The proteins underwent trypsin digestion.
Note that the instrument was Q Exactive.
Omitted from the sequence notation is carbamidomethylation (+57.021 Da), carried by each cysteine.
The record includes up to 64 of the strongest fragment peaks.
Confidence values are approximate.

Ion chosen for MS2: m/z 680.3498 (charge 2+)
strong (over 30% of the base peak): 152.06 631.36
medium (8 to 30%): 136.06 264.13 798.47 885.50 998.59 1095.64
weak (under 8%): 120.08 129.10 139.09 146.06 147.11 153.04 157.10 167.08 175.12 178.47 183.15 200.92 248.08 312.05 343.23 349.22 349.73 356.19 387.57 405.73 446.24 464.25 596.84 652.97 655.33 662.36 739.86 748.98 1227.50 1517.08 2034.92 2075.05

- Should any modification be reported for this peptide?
  Yes, list phosphorylation on S1.

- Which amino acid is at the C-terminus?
  K, lysine.

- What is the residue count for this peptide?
  13 residues long.

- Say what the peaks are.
  147.11 is y(1) +K; 343.23 is y(3) +PV; 798.47 is y(8); 885.50 is y(9) +S; 998.59 is y(10) +L; 1095.64 is y(11) +P; 129.10 is y(1)-H2O; 167.08 is b(2)-H3PO4; 264.13 is b(3)-H3PO4; 464.25 is b(5)-H3PO4; 631.36 is precursor-H3PO4++; 157.10 is internal VG

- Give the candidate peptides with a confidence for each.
  S[Phospho]PPLSPVGTTPVK
Confidence: 99%

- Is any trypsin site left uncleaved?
  There are none.

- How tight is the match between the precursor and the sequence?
  theoretical_mz=680.3496; error=+0.3 ppm.

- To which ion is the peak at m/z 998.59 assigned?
  Peak m/z 998.59 -> y(10): the last 10 residues (LSPVGTTPVK), charge 1+.

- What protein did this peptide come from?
  Ashwin (C2orf49, Q9BVC5), residues 189 to 201.